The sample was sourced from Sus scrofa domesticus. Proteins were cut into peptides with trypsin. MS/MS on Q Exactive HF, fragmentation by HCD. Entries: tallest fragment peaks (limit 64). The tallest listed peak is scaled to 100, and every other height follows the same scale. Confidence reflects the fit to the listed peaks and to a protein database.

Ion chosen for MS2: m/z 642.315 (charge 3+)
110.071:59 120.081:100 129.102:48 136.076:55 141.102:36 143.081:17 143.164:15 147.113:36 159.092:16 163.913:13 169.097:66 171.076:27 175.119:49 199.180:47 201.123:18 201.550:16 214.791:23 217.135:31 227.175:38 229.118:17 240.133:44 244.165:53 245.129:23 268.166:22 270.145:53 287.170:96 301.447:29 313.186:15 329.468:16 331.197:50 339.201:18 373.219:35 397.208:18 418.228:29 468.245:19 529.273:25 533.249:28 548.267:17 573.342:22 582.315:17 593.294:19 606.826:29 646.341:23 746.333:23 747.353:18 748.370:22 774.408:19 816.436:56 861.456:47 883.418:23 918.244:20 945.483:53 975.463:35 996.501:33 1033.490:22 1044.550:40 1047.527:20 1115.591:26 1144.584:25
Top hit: FPTGPGHSPWSSNSIPTR 90%
Monoisotopic mass: 1923.9228 Da
Bond coverage: 9 of 17
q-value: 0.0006
Measured neutral mass: 1923.923 Da
Residues whose order the peaks leave open: T3-S8, S12-N13, S14-I15, P16-T17
Peak labels: 175.12 = y1; 373.22 = y3; 573.34 = y5; 287.17 = y5++; 774.41 = y7; 861.46 = y8; 1047.53 = y9; 1144.58 = y10; 593.29 = y17+++; 245.13 = b2; 217.14 = a2; 110.07 = imm. H; 120.08 = imm. F; 159.09 = imm. W
Probably mixed in: APAVEGILDSPSK (2+, m/z 642.35): 147.11 = y1; 169.10 = b2; 240.13 = b3; 331.20 = y3; 339.20 = b4; 418.23 = y4; 468.25 = b5; 646.34 = y6; 1115.59 = y11